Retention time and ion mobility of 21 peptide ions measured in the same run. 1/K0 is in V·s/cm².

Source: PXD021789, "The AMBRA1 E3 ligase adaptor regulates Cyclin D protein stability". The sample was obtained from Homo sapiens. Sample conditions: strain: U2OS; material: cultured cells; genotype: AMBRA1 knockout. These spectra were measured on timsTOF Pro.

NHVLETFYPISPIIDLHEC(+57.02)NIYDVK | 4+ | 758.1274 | 30.7 min | 1.021
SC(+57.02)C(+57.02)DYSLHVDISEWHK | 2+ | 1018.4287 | 20.1 min | 1.169
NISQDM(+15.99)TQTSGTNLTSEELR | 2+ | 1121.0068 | 14.9 min | 1.203
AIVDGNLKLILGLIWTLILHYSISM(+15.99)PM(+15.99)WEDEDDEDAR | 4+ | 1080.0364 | 47.1 min | 1.002
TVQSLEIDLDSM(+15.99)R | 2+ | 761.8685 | 19.7 min | 1.038
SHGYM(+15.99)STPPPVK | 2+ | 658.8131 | 5.8 min | 0.929
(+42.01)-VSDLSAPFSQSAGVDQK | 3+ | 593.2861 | 16.6 min | 0.882
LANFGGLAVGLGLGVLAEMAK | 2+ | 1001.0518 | 44.0 min | 1.214
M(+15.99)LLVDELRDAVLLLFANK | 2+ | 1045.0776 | 46.2 min | 1.224
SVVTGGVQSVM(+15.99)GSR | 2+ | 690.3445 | 10.6 min | 0.962
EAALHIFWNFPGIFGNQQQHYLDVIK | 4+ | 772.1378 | 36.0 min | 0.969
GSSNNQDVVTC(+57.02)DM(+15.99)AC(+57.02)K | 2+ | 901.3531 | 6.2 min | 1.068
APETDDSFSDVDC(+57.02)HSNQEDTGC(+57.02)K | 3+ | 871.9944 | 10.7 min | 0.956
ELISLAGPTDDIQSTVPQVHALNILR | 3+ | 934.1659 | 31.2 min | 1.044
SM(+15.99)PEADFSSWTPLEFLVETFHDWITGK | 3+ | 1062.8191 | 47.1 min | 1.082
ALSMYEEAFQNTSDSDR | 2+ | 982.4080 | 20.1 min | 1.151
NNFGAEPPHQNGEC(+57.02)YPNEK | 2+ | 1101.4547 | 10.5 min | 1.188
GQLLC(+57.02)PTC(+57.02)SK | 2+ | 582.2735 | 9.4 min | 0.905
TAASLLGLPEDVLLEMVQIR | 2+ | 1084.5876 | 44.5 min | 1.248
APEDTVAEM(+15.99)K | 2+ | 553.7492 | 3.6 min | 0.868
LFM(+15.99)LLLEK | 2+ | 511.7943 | 25.2 min | 0.874